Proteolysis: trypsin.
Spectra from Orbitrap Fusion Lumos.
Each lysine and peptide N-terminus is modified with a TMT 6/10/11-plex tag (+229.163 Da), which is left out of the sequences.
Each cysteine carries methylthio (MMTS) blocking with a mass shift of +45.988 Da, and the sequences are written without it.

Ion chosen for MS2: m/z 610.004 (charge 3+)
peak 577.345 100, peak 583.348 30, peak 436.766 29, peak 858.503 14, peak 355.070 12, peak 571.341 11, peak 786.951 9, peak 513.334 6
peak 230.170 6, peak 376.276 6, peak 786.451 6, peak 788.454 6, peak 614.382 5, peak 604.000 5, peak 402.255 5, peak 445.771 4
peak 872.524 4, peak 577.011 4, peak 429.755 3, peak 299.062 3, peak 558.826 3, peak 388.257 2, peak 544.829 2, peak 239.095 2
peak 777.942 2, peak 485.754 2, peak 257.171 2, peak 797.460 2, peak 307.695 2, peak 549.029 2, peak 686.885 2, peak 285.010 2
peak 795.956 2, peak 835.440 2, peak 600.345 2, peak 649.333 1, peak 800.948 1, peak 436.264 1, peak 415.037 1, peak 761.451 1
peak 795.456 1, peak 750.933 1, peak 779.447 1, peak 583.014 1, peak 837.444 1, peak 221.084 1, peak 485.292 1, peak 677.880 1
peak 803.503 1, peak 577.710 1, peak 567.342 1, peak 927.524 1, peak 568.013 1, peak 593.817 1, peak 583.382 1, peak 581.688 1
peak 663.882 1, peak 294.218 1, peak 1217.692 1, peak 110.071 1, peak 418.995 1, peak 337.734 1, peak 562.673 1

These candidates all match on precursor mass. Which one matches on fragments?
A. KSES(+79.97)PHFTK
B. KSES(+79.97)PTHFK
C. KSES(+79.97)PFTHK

C

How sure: 99%
Identified fragments: {"y1": 376.276, "y2": 513.334, "y2^2": 257.171, "y3": 614.382, "y3^2": 307.695, "y4": 761.451, "y5": 858.503, "y5^2": 429.755, "b1^2": 294.218, "b2^2": 337.734, "b3": 803.503, "b3^2": 402.255, "b4^2": 485.754, "y6-H3PO4": 927.524, "b4-H3PO4": 872.524, "b4-H3PO4^2": 436.766, "b5-H3PO4^2": 485.292, "b6-H3PO4^2": 558.826, "b7-H3PO4": 1217.692, "b7-H2O^2": 649.333, "b8-H3PO4^2": 677.880, "parent-H3PO4^3": 577.345, "parent-H2O^3": 604.000, "Imm-H": 110.071, "whole tag": 230.170}